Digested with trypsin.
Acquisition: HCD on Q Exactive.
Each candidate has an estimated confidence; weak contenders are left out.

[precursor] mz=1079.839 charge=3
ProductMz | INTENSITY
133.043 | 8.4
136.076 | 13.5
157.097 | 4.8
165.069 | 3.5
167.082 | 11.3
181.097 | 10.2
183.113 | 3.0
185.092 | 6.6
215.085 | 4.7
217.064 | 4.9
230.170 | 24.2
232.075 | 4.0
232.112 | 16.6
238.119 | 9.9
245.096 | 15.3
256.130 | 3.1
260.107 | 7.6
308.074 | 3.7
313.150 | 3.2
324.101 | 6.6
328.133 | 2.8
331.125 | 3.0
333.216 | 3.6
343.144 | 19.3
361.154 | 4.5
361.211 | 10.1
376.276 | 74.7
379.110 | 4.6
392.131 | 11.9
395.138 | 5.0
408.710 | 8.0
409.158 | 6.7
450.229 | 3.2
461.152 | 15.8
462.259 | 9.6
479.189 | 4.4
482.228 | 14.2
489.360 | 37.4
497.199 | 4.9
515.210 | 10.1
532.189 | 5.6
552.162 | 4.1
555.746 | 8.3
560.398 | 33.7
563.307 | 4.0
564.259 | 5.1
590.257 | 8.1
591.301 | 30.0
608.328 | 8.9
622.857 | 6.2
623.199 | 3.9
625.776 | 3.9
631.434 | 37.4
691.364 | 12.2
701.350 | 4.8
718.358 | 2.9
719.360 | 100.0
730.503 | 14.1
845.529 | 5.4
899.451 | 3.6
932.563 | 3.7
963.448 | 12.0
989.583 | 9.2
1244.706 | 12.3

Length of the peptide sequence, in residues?
The peptide has 25 residues.

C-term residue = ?
K, that is, lysine.

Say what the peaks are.
133.043 (imm. C(cam)), 136.076 (imm. Y), 157.097 (PS-CO internal), 167.082 (PS-H2O internal), 185.092 (PS internal), 230.170 (tag ion), 232.075 (C[Carbamidomethyl]A internal), 232.112 (C[Carbamidomethyl]V-CO internal), 238.119 (PSA-H2O internal), 245.096 (PM[Oxidation] internal), 256.130 (PSA internal), 260.107 (C[Carbamidomethyl]V internal), 308.074 (M[Oxidation]C[Carbamidomethyl] internal), 313.150 (PSAG internal), 324.101 (YC[Carbamidomethyl] internal), 331.125 (AGSD internal), 333.216 (a1), 343.144 (C[Carbamidomethyl]VT-H2O internal), 361.154 (C[Carbamidomethyl]VT internal), 361.211 (b1), 376.276 (y1), 379.110 (M[Oxidation]C[Carbamidomethyl]A internal), 392.131 (PM[Oxidation]M[Oxidation] internal), 395.138 (C[Carbamidomethyl]AY internal), 462.259 (b2), 489.360 (y2), 515.210 (PSAGSD internal), 552.162 (PM[Oxidation]M[Oxidation]C[Carbamidomethyl] internal), 560.398 (y3), 563.307 (a3), 591.301 (b3), 622.857 (y11++), 623.199 (PM[Oxidation]M[Oxidation]C[Carbamidomethyl]A internal), 631.434 (y4), 691.364 (a4), 701.350 (b4-H2O), 719.360 (b4), 730.503 (y5), 845.529 (y6), 899.451 (b6-CH4SO), 932.563 (y7), 963.448 (b6), 989.583 (y8), 1244.706 (y11)

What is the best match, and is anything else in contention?
[TMT6plex]-MTEQPM[Oxidation]M[Oxidation]C[Carbamidomethyl]AYC[Carbamidomethyl]VTEPSAGSDVAAIK[TMT6plex] [near certain, 99%]